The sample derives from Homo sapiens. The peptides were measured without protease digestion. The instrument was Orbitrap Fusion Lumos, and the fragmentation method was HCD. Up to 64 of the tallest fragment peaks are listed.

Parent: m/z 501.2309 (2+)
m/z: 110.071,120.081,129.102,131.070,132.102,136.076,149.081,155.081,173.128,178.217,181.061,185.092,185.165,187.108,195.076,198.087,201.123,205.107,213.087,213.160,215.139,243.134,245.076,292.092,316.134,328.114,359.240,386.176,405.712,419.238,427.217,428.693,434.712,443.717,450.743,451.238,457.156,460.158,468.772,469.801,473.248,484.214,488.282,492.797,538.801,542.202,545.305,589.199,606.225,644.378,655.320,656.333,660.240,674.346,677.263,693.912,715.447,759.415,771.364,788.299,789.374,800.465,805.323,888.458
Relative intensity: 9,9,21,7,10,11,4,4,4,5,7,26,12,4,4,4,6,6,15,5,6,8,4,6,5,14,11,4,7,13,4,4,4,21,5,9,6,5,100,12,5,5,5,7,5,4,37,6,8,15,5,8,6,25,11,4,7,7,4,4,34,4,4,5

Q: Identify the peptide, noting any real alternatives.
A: DPDEGEARL (99%)

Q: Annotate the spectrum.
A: y5 (545.31), y7 (789.37), a2 (185.09), y6 (674.35), y8^2 (443.72), b2 (213.09), b3 (328.11), y3 (359.24), y1 (132.10), y6-H2O (656.33), b4 (457.16), y4 (488.28), y7-H2O (771.36), y8-H2O^2 (434.71), b2-H2O (195.08)

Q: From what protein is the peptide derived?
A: Transcriptional regulator Kaiso (ZBTB33, Q86T24), residues 451 to 459.

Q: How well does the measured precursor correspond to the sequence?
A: The expected m/z is 501.2304, making the error +1.1 ppm.

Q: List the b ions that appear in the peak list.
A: b2, b3 and b4.